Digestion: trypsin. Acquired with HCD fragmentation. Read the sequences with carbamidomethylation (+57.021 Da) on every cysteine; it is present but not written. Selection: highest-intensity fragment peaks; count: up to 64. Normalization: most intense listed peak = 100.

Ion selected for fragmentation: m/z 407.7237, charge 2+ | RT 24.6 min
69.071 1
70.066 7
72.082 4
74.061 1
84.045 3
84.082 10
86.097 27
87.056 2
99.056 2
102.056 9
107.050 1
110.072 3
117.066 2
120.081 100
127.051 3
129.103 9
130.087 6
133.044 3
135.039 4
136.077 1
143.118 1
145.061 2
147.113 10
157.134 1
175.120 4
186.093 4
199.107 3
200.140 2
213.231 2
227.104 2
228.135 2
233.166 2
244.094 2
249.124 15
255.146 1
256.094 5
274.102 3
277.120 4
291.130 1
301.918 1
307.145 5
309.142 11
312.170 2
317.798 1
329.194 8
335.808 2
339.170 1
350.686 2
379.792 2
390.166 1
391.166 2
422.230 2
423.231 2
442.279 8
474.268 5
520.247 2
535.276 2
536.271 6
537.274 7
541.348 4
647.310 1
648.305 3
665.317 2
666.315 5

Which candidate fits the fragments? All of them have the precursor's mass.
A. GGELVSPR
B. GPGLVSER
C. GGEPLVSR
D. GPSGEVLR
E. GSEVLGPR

Pick E, GSEVLGPR.

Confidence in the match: 99%
Labelled peaks: {"y1": 175.120, "y3": 329.194, "y4": 442.279, "y5": 541.348, "b2": 145.061, "b3": 274.102, "y2-17": 255.146, "y3-17": 312.170, "b2-18": 127.051, "b3-18": 256.094, "a2": 117.066, "imm P": 70.066, "imm V": 72.082, "imm E-18": 84.045, "imm L/I": 86.097, "imm E": 102.056}